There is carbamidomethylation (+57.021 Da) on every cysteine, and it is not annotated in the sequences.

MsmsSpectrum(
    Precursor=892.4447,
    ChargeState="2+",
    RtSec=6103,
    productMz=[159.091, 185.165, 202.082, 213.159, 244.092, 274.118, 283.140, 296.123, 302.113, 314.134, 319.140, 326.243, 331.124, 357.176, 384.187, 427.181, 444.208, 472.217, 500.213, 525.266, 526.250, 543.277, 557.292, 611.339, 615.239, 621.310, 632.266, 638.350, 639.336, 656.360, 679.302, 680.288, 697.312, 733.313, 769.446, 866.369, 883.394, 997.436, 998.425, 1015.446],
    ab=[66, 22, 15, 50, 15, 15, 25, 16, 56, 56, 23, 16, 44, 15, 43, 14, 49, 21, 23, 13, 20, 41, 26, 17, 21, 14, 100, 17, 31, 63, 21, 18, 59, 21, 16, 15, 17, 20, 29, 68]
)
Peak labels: 319.140 y2, 632.266 y5, 733.313 y6, 1015.446 y9, 213.159 b2, 326.243 b3, 656.360 b6, 769.446 b7, 302.113 y2-NH3, 615.239 y5-NH3, 997.436 y9-H2O, 998.425 y9-NH3, 638.350 b6-H2O, 639.336 b6-NH3, 185.165 a2, 202.082 int SN, 244.092 int NE, 283.140 int PAN, 296.123 int PTD-H2O, 314.134 int PTD, 331.124 int SNE, 357.176 int NEI, 384.187 int PANT, 444.208 int ISNE, 500.213 int PTDW, 159.091 Imm-W
Likeliest peptide: VLISNEIPANTPTDWN
Certainty: good, 90%
Next best: none found
Elemental formula: C79H122N20O27
Theoretical neutral mass: 1782.8788 Da
Mass error: -2.2 ppm
Explained intensity: 75%
Observed mass: 1782.875 Da

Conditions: Species listed for the study: Alteromonas macleodii and Ruegeria pomeroyi DSS-3. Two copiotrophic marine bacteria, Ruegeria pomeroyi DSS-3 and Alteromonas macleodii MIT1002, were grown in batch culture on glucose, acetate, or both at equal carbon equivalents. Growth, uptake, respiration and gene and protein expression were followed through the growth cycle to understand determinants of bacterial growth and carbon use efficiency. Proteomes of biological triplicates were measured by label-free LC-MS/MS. Experimental condition: strain: DSS-3; material: cells; medium: acetate. Proteins were cut into peptides with trypsin. The peptides were measured on Orbitrap Fusion.